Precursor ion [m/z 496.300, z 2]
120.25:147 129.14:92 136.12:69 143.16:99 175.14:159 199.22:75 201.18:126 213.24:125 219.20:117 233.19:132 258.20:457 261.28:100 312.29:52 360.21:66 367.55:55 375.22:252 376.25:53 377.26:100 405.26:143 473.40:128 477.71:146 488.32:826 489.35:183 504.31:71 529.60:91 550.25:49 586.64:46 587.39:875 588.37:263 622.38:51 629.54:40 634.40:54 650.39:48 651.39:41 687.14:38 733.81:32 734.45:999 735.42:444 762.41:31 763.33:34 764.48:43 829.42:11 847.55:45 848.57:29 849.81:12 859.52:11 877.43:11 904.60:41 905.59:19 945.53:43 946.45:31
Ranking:
1) SGLFVLTVR, probability 0.99
Bonds covered: 7 of 8; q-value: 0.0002; Protein match: PDZ domain-containing protein 2 (Pdzd2, E9Q1M1); Species: Mus musculus; Residues the ladder does not order: T7-V8
Peak assignments: imm(F) at 120.25; y1 at 175.14; b3 at 258.20; y3 at 375.22; y3 13C at 376.25; a4 at 377.26; b4 at 405.26; y4 at 488.32; y4 13C at 489.35; b5 at 504.31; y5 at 587.39; y5 13C at 588.37; y6 at 734.45; y6 13C at 735.42; y7 at 847.55; y7 13C at 848.57; y8 at 904.60; y8 13C at 905.59

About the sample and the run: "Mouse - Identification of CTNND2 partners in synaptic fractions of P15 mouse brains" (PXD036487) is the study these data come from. The biological material was derived from Mus musculus. The sample: strain: Swiss; material: brain synaptic membrane fraction; time: postnatal day 15. Digest: trypsin. These are HCD spectra acquired on Orbitrap Fusion. The fragment scans are low resolution (about ±0.5 m/z).